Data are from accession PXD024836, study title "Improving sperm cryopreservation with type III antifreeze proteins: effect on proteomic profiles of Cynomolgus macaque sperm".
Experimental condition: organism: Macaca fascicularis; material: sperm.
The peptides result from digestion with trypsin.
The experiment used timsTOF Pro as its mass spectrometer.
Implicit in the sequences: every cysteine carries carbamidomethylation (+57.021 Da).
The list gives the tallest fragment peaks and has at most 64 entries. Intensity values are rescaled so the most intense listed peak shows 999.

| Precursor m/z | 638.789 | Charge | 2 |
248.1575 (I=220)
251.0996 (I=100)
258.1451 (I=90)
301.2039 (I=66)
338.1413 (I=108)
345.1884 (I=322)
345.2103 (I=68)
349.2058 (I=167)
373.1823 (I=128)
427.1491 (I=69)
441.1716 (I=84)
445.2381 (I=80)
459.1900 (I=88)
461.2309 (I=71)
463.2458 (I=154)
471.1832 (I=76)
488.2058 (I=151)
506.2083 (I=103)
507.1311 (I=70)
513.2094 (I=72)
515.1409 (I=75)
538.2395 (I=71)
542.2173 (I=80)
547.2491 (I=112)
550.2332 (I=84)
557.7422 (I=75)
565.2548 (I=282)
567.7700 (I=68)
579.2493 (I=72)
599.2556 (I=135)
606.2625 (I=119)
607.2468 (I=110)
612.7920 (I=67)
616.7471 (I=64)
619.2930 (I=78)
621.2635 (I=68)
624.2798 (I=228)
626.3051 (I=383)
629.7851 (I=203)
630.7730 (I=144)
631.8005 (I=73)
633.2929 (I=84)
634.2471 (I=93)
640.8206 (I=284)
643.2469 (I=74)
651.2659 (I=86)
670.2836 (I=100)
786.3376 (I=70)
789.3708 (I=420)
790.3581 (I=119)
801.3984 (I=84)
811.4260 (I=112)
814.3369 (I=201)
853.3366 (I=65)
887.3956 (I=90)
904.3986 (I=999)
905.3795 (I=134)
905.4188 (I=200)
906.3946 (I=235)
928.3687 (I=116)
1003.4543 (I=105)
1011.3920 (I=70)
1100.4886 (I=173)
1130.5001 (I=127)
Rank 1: GFS(-h2o)VDYYNTTK, fairly high
Modifications: dehydration on S3
Elemental formula: C59H81N13O19
Calculated mass: 1275.5772 Da
Matched intensity: 45%
Bond coverage: 7 of 10
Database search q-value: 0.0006
Order not fixed by the main ion series: G1-S3, T10-K11
Interpreted peaks: 904.40 (y7); 789.37 (y6); 626.31 (y5); 345.19 (a4); 248.16 (y2); 629.79 (precursor-H2O 2+); 814.34 (b7); 349.21 (y3); 463.25 (y4); 488.21 (b5); 373.18 (b4); 928.37 (b8); 1003.45 (y8); 651.27 (b6); 441.17 (int(YYN)); 542.22 (int(YYNT)); 445.24 (y4-H2O); 786.34 (a7); 1011.39 (b9-H2O)